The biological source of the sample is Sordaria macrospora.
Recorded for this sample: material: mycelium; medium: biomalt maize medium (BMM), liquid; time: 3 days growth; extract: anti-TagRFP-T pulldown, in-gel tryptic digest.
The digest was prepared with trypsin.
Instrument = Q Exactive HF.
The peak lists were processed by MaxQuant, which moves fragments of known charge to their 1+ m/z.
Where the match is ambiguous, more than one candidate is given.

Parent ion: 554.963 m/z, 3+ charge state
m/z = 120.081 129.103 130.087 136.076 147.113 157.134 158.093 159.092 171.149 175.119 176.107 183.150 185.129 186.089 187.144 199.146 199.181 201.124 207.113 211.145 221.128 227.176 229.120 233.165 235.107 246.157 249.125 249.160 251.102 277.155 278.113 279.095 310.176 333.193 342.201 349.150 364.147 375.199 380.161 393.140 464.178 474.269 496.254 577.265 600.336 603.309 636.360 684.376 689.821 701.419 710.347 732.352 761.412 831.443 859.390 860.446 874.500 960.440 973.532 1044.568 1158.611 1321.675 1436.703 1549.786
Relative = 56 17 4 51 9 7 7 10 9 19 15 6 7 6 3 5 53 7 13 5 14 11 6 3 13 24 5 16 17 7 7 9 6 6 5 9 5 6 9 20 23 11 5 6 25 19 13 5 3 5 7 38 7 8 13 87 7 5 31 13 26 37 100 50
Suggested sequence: LLDYNAIKEEVEAR, probability 99%
PTMs: none | Molecular formula: C73H119N19O25 | Calculated mass: 1661.8625 Da | Explained intensity: 68% | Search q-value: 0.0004 | Order not shown by the fragments: none
Fragment assignments: 175.119 is y1, 246.157 is y2, 375.199 is y3, 474.269 is y4, 603.309 is y5, 732.352 is y6, 860.446 is y7, 973.532 is y8, 1044.568 is y9, 1158.611 is y10, 1321.675 is y11, 1436.703 is y12, 1549.786 is y13, 227.176 is b2, 342.201 is b3, 158.093 is y1-NH3, 710.347 is y12-NH3^2, 199.181 is a2, 157.134 is internal AI-CO, 185.129 is internal AI, 186.089 is internal NA, 201.124 is internal LD-CO, 229.120 is internal LD, 251.102 is internal DY-CO, 278.113 is internal YN, 279.095 is internal DY, 349.150 is internal YNA, 393.140 is internal DYN, 464.178 is internal DYNA, 136.076 is immonium Y